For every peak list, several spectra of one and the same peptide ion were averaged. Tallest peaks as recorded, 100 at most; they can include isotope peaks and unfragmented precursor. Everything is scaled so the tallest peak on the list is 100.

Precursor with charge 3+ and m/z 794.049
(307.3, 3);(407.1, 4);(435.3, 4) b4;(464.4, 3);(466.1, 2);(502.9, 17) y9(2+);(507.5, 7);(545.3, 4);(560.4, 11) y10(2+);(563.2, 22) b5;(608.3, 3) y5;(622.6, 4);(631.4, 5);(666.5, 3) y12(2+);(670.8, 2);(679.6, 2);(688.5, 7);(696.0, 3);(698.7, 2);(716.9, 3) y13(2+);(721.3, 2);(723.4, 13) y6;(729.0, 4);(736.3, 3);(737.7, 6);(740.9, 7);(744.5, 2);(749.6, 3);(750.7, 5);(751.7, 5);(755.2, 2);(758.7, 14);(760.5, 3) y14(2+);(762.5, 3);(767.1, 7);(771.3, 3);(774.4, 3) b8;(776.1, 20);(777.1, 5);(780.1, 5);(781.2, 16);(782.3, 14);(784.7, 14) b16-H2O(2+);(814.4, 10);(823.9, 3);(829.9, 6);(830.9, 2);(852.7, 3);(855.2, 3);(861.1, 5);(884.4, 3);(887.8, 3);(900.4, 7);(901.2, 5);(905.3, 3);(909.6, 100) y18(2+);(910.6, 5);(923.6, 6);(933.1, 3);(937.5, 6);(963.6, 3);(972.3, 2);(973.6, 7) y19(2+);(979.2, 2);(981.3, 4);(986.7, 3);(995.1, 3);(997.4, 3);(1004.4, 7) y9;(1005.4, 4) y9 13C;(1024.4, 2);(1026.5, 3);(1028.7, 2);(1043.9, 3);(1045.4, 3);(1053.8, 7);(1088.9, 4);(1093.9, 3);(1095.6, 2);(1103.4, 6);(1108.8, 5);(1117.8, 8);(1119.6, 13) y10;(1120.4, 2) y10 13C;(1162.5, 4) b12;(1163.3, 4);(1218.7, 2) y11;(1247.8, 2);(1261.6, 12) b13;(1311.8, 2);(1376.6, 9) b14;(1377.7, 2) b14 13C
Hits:
* GVDYQPGGSSTLVDPLADTSIC[Carbamidomethyl]K (prob. 99%)
Modifications: carbamidomethylation on C22 | Bonds covered: 11 of 22 | Protein match: 1,3-beta-glucanosyltransferase gas5 (gas5, O13692) | Species: Schizosaccharomyces pombe

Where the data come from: Source organism: Schizosaccharomyces pombe. The method of fragmentation was CID. MS2 resolution: low (0.5 m/z tolerance).